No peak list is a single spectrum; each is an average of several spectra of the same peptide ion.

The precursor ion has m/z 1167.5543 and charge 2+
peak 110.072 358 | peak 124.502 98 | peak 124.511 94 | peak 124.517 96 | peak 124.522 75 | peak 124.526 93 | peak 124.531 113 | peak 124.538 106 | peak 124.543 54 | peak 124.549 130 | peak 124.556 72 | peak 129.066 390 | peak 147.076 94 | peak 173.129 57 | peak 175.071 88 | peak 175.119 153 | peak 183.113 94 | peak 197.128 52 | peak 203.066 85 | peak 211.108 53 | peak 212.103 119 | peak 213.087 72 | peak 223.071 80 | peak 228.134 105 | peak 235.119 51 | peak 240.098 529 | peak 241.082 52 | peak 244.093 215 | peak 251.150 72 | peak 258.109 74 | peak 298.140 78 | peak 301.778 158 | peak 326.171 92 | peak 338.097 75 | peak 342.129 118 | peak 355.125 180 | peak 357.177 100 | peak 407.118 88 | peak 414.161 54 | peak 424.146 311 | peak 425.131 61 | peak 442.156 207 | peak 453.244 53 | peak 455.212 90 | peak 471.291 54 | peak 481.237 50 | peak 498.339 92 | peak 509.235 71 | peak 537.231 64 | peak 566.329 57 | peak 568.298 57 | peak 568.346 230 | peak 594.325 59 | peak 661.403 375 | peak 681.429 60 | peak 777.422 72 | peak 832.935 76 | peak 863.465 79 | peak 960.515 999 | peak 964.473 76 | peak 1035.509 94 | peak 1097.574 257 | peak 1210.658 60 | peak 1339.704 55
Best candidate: EQDSLQLT[Phospho]ELHPSDYPLLR, probability 55%; or EQDS[Phospho]LQLTELHPSDYPLLR, probability 45%
From protein: Ribosomal RNA large subunit methyltransferase J (rlmJ, P37634)
Taxon: Escherichia coli
Identified fragments for the first candidate: 110.072 imm. H; 175.071 int. DS-CO; 175.119 y_1; 203.066 int. DS; 235.119 int. HP; 240.098 b_2-H2O; 241.082 b_2-NH3; 244.093 int. QD; 251.150 int. LH; 258.109 b_2; 355.125 b_3-H2O; 424.146 int. LT[Phospho]E; 442.156 b_4-H2O; 498.339 y_4; 537.231 int. LT[Phospho]EL; 661.403 y_5; 863.465 y_7; 960.515 y_8; 1097.574 y_9; 1210.658 y_10; 1339.704 y_11

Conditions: Taxonomy: Escherichia coli. The technique used to fragment the peptides was HCD.